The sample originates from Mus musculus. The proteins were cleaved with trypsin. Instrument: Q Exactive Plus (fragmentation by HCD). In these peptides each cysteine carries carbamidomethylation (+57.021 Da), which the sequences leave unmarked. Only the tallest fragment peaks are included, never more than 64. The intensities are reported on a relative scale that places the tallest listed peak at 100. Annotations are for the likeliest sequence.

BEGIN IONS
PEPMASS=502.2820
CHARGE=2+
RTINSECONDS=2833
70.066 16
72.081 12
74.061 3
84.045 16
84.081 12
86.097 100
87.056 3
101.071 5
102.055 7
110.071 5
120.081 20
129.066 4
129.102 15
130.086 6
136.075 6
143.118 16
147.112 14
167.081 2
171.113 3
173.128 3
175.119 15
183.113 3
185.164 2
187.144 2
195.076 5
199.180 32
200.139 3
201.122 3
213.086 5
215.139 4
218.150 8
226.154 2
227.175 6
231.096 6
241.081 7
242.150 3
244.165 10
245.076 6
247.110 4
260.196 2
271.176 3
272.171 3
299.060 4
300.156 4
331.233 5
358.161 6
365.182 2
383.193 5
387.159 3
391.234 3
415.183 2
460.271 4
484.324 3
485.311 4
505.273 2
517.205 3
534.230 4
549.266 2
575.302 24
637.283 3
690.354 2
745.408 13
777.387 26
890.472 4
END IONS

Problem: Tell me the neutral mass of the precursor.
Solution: Taking the proton mass 1.00728 off the m/z and then multiplying by 2 gives 1002.549 Da.

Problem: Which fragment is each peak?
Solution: y1 at 147.112; y2 at 244.165; y3 at 391.234; y4 at 505.273; y6 at 690.354; y7 at 777.387; y8 at 890.472; b2 at 227.175; y1-H2O at 129.102; y1-NH3 at 130.086; y2-H2O at 226.154; a2 at 199.180; internal IS-CO at 173.128; internal IS-H2O at 183.113; internal IS at 201.122; internal SGQN at 387.159; Imm-P at 70.066; Imm-Q-NH3 at 84.045; Imm-K-NH3 at 84.081; Imm-L/I at 86.097; Imm-N at 87.056; Imm-Q at 101.071; Imm-F at 120.081

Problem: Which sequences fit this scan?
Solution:
* IISGQNFPK	secure

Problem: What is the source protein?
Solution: Inactive phospholipase C-like protein 1 (Plcl1, Q3USB7), residues 728 to 736; number of other genes with the same peptide: 1.